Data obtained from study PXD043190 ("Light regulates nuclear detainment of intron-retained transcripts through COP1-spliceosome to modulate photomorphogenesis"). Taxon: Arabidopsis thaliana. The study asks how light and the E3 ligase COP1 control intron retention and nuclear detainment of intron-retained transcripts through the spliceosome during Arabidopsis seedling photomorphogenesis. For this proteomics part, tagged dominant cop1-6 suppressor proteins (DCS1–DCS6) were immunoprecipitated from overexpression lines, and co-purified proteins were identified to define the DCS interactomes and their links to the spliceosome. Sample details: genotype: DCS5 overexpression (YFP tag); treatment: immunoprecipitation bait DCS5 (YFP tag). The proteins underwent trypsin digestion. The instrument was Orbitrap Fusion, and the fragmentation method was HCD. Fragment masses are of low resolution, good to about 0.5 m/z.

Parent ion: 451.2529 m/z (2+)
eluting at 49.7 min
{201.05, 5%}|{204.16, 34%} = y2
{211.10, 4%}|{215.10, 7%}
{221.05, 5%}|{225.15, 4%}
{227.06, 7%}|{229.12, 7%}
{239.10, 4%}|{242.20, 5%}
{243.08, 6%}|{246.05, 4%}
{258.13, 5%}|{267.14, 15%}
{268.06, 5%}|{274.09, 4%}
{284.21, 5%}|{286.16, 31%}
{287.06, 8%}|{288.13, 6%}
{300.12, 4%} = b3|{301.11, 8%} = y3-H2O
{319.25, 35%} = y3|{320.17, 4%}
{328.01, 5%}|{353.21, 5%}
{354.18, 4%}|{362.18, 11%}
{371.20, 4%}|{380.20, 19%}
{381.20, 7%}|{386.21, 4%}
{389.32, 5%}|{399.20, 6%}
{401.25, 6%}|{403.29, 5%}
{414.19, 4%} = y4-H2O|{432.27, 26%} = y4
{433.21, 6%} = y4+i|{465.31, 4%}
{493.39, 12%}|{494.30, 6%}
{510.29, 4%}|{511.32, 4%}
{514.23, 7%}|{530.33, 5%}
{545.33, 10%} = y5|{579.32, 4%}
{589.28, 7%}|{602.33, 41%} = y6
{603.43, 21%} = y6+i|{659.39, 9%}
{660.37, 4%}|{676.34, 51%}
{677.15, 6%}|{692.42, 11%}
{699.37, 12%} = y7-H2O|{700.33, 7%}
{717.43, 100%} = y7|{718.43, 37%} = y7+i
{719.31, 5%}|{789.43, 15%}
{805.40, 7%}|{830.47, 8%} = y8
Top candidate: ALDGLLDGK (99%)
Mods: none
Monoisotopic mass: 900.4916 Da
Share of listed intensity explained: 47%
Bonds covered: 7 of 8
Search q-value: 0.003